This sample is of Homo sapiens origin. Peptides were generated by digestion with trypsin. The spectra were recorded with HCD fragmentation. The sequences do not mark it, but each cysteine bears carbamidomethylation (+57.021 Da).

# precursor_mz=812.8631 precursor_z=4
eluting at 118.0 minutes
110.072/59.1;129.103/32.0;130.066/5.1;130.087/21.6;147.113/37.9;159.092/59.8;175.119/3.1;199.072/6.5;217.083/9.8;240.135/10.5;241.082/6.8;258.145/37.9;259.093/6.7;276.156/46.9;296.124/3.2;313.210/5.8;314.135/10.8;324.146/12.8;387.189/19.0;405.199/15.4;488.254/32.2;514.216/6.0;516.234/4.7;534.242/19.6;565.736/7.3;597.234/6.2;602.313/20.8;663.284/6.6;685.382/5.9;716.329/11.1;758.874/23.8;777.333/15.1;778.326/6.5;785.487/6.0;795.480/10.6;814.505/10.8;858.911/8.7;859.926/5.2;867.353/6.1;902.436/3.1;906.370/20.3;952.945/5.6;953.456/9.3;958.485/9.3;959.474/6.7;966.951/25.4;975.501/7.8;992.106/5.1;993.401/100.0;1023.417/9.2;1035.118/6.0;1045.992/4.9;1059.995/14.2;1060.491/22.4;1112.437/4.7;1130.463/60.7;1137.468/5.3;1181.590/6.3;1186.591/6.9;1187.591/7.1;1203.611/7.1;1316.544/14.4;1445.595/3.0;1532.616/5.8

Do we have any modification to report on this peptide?
No, none to report.

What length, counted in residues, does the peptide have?
The peptide is 27 residues long.

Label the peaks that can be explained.
993.401 is y8, 1130.463 is y9, 159.092 is immonium W, 110.072 is immonium H, 276.156 is y2, 147.113 is y1, 258.145 is y2-H2O, 488.254 is b8^2, 129.103 is y1-H2O, 966.951 is b17^2, 758.874 is b13^2, 1060.491 is b18^2 M+1, 130.087 is y1-NH3, 602.313 is b10^2, 906.370 is y7, 534.242 is y4, 387.189 is y3-H2O, 405.199 is y3, 777.333 is y6, 1316.544 is y10, 1059.995 is b18^2, 324.146 is internal WH, 314.135 is internal PTD, 217.083 is internal TD, 958.485 is b8-NH3, 1023.417 is y17^2, 858.911 is b15^2, 975.501 is b8, 565.736 is y9^2, 1203.611 is b10, 1187.591 is b10-NH3 M+1, 1186.591 is b10-NH3, 241.082 is internal EE-H2O, 259.093 is internal EE, 663.284 is y5, 199.072 is internal TD-H2O, 514.216 is internal PTDAE, 685.382 is b5-NH3, 1532.616 is y12, 313.210 is b2, 1137.468 is y19^2, 130.066 is y2-NH3^2, 516.234 is y4-H2O, 296.124 is internal PTD-H2O, 902.436 is b16^2, 1445.595 is y11

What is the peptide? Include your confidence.
RREFITGDVEPTDAESEWHSENEEEEK
Posterior probability: 99%
Competing matches: none found

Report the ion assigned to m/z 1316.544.
The ion observed at m/z 1316.544 is y10. It represents the last 10 residues (WHSENEEEEK), charge 1+.

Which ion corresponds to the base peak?
At m/z 993.401: y8, corresponding to the last 8 residues (SENEEEEK), charge 1+.

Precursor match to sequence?
Referenced to the computed m/z of 812.8617, the error is +1.7 ppm.